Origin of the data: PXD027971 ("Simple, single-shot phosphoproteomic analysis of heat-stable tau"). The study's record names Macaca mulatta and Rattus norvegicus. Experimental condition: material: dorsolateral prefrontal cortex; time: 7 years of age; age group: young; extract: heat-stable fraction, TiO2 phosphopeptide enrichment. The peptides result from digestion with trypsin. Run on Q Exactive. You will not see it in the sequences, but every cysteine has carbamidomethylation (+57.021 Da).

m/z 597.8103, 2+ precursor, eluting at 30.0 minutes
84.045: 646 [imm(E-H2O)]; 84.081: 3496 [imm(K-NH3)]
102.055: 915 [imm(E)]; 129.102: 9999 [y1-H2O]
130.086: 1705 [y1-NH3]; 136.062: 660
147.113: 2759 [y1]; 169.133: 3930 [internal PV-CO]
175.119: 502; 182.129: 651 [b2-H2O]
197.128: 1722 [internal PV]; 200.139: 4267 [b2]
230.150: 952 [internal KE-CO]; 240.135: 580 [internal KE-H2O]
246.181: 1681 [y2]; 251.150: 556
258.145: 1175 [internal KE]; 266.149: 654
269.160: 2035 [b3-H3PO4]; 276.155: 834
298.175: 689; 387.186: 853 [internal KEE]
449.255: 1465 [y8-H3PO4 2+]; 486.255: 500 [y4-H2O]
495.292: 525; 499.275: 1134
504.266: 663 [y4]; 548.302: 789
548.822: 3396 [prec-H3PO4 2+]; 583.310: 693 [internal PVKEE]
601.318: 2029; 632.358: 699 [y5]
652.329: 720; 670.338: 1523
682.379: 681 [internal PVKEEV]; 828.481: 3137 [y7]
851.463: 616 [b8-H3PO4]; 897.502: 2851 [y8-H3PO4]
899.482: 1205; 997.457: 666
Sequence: AKS(+79.97)PVKEEVK (very strong)
Modified residues: phosphorylation on S3 | Error: +0.3 ppm | Matched intensity: 81% | Order not fixed by the main ion series: A1-K2, P4-V5